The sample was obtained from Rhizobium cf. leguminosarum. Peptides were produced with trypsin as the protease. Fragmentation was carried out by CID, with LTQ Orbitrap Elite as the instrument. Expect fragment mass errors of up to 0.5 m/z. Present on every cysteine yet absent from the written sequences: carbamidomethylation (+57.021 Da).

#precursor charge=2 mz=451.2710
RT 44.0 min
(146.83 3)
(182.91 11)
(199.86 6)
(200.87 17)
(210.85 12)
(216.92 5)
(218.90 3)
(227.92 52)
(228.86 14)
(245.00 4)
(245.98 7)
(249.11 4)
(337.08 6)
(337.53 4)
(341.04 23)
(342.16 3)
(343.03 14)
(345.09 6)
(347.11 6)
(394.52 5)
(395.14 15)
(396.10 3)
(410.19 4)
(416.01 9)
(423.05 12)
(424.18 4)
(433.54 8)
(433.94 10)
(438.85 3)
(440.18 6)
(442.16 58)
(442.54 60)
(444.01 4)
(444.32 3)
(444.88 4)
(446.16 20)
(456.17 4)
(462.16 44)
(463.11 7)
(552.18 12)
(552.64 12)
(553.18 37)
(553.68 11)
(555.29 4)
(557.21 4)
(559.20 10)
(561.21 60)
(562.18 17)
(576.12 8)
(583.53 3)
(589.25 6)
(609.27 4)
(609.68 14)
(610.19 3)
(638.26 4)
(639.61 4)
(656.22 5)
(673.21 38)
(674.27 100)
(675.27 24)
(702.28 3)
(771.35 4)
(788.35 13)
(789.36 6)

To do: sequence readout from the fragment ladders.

The neutral mass calculated from the precursor m/z 451.2710 and charge 2+ is 900.527 Da.

y series, read from the C-terminus, beginning at water plus a proton (19.018):
y2 245.98: +226.96 = a gap that fits A + R, or K/Q + V, or L/I + N (order open)
y3 347.11: +101.13 = T
y4 462.16: +115.05 = D
y5 561.21: +99.05 = V
y6 674.27: +113.06 = L/I
y7 788.35: +114.08 = N
What remains between the final y ion and the whole peptide (MH+)? 113.18 = L/I

From the N-terminus, the b series, with one proton (1.007) as its origin:
b2 227.92: +226.91 = a gap that fits A + R, or K/Q + V, or L/I + N (order open)
b3 341.04: +113.12 = L/I
b4 440.18: +99.14 = V
b5 555.29: +115.11 = D
b6 656.22: +100.93 = T
From the final b ion to the whole peptide (MH+ minus water): 227.30 = a gap that fits A + R, or K/Q + V, or L/I + N (order open)

What the steps support is LNLVDT<226.96>; they leave the rest open. Leu and Ile weigh the same, so both are written L.

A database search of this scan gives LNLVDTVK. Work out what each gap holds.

- VK: calculated 227.163, observed 226.96
Total: 900.528 Da calculated, 900.527 Da from the precursor.

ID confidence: near certain
Peak identities:
b2	227.92
y2	245.98
b3	341.04
y3	347.11
y7(2+)	395.14
b4	440.18
precursor-H2O(2+)	442.54
y4	462.16
y4 isotope	463.11
b5	555.29
y5	561.21
y5 isotope	562.18
b6-H2O	638.26
b6	656.22
y6	674.27
y6 isotope	675.27
y7-NH3	771.35
y7	788.35
y7 isotope	789.36